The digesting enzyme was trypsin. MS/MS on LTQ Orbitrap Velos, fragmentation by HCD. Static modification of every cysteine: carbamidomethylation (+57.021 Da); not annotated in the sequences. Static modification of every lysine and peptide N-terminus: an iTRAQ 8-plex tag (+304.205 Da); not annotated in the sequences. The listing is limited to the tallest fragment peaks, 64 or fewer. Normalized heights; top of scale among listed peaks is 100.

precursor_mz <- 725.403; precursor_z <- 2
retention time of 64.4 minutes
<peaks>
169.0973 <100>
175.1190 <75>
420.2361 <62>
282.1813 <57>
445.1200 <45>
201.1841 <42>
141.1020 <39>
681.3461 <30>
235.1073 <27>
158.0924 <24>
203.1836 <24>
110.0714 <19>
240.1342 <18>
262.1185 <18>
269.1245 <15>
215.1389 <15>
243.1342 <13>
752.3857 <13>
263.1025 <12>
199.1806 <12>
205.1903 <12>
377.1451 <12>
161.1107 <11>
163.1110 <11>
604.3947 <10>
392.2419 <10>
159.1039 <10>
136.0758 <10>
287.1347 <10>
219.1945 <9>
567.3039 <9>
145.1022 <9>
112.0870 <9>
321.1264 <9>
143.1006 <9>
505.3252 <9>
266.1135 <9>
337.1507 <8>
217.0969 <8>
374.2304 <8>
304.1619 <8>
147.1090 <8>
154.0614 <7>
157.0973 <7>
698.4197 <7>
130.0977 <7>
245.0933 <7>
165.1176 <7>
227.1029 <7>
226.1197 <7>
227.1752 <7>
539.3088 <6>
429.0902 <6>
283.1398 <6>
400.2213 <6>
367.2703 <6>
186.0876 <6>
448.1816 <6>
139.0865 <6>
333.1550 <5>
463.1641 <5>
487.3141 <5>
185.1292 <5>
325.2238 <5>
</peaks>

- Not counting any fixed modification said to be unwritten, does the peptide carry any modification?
  None.

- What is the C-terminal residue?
  Arginine, R.

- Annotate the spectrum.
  {"175.1190": "y1 +R", "304.1619": "y2 +E", "698.4197": "y6", "420.2361": "b1 +D", "567.3039": "b2 +F", "681.3461": "b3 +N", "752.3857": "b4 +A", "158.0924": "y1-17", "287.1347": "y2-17", "400.2213": "y3-17", "392.2419": "a1", "539.3088": "a2", "240.1342": "APA internal", "282.1813": "PAL internal", "283.1398": "NAP internal", "333.1550": "FNA internal", "112.0870": "imm. R-17"}

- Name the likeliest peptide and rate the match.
  DFNAPALLER
Confidence: 0.99

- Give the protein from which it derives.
  Flt3-interacting zinc finger protein 1 (Fiz1, A6KNR1, Rattus norvegicus), residues 237 to 246.

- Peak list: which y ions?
  y1, y2 and y6.